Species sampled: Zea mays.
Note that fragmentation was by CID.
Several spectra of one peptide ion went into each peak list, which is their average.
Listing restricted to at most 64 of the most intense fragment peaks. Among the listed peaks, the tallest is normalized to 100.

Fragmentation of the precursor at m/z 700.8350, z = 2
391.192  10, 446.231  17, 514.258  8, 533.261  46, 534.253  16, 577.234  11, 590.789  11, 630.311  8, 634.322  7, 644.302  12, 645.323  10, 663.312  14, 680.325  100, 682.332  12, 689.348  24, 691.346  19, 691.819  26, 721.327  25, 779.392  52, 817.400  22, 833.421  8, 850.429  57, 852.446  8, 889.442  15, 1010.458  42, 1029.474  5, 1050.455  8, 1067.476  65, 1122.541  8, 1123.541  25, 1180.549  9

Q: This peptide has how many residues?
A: 13 amino acid residues.

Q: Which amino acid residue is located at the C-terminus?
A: Lysine (K)

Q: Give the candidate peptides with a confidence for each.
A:
- YGLGC(+57.02)AVFSGNQK (0.99)

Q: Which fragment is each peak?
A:
446.231: y4
533.261: y5
680.325: y6
779.392: y7
850.429: y8
1010.458: y9
1067.476: y10
1180.549: y11
590.789: y11^2+
391.192: b4
721.327: b7
1050.455: y10-NH3
691.819: precursor-H2O^2+

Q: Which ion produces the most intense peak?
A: The m/z 680.325 peak is y6, meaning the last 6 residues (FSGNQK), charge 1+.

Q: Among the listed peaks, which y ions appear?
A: y4, y5, y6, y7, y8, y9, y10 and y11.